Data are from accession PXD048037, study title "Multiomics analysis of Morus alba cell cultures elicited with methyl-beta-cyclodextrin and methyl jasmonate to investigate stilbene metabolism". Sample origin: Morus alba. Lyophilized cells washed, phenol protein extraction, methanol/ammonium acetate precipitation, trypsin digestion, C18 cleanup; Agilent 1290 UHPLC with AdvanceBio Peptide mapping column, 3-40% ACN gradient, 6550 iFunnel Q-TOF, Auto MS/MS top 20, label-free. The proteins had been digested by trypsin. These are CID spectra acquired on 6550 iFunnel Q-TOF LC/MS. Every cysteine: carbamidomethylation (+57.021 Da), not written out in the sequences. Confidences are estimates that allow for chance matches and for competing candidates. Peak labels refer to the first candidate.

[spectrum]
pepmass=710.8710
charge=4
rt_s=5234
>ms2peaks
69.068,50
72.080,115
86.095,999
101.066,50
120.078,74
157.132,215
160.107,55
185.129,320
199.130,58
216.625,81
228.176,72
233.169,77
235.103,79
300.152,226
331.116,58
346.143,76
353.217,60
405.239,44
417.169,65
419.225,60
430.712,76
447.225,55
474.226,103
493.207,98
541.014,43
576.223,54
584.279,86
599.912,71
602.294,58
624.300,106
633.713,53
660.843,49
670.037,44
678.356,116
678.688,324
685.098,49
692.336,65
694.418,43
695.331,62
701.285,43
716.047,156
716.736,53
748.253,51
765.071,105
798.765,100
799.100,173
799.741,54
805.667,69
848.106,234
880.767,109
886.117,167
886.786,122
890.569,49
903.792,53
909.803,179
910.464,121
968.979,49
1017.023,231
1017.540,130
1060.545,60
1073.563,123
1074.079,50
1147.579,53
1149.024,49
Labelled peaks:
- y7(2+), 430.712
- y18(2+), 1017.023
- y18(3+), 678.356
- y19(2+), 1073.563
- y19(3+), 716.047
- y20(3+), 765.071
- y21(3+), 798.765
- y23(3+), 886.117
- y24(3+), 909.803
- b2, 185.129
- b3, 300.152
- b4, 447.225
- b6, 695.331
- y16-17(2+), 910.464
- a2, 157.132
- a4, 419.225
- immonium V, 72.080
- immonium L/I, 86.095
- immonium F, 120.078
- y21(3+) iso1, 799.100
Proposed peptide: IADFTFIPVEHGEGLQILHYEVGQK
Posterior probability: 90%
Modified residues: none; Precursor mass error: +0.1 ppm; Backbone bonds with an ion: 8 of 24; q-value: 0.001; Precursor neutral mass: 2839.455 Da; Stretches of unproven order: P8-L18, H19-K25